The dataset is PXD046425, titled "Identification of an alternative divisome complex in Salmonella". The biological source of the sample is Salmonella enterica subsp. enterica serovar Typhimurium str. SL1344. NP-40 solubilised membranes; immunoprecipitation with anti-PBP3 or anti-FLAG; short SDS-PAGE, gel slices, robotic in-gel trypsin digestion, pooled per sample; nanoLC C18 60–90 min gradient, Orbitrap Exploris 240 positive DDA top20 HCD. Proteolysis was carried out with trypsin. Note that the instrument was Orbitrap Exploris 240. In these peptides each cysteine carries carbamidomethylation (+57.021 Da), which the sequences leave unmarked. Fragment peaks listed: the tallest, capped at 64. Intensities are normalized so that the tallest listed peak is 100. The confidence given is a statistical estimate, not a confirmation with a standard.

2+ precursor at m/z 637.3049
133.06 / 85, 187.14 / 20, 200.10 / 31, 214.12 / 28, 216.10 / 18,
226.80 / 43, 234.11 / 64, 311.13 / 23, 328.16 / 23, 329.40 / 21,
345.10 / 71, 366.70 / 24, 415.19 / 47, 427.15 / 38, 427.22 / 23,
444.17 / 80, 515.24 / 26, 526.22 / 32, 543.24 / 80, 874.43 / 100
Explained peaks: 133.06 -> y(1), 200.10 -> int. AQ, 214.12 -> b(2), 216.10 -> y(2)-18, 234.11 -> y(2), 311.13 -> b(3)-18, 328.16 -> int. AQQ, 345.10 -> int. NDD, 415.19 -> y(4)-18, 427.15 -> b(4)-17, 444.17 -> b(4), 515.24 -> a(5), 526.22 -> b(5)-17, 543.24 -> b(5)
Top candidate: VNDDVVAQQATN - 90%
Molecular formula: C51H84N16O22
Calculated mass: 1272.5946 Da
Error: +0.5 ppm
Backbone bonds with an ion: 5 of 11
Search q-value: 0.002
Peptide ends: one end was not made by the enzyme